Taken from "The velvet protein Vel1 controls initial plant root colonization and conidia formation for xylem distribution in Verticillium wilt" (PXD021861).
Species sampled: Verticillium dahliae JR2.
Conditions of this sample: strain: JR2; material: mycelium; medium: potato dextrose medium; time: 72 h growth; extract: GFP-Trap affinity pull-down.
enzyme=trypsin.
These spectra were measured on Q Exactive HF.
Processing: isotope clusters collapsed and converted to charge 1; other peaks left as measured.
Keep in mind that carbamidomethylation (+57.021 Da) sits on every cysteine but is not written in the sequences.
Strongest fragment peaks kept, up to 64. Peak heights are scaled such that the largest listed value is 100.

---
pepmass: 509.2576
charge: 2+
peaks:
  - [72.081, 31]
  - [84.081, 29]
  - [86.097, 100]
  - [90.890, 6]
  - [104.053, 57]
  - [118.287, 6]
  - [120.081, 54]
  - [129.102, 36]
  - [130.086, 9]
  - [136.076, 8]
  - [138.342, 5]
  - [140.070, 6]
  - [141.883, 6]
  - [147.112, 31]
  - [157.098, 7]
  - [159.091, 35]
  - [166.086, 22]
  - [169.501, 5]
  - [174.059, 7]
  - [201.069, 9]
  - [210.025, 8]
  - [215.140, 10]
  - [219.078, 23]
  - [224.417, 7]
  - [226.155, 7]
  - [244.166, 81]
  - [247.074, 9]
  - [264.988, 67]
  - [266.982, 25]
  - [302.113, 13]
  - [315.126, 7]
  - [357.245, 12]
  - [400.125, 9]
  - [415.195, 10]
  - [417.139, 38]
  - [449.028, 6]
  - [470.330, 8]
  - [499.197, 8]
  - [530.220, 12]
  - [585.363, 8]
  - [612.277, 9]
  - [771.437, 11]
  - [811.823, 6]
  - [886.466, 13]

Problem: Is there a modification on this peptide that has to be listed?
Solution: No reportable modification.

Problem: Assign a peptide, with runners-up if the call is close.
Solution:
- MDWDILPK	0.99

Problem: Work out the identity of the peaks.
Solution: {"84.081": "imm. K-17", "86.097": "imm. L/I", "104.053": "imm. M", "129.102": "y_1-18", "130.086": "y_1-17", "147.112": "y_1", "159.091": "imm. W", "219.078": "a_2", "226.155": "y_2-18", "244.166": "y_2", "247.074": "b_2", "302.113": "int(DW)", "357.245": "y_3", "415.195": "int(WDI)", "417.139": "int(DWD)", "470.330": "y_4", "530.220": "int(DWDI)", "585.363": "y_5", "771.437": "y_6", "886.466": "y_7"}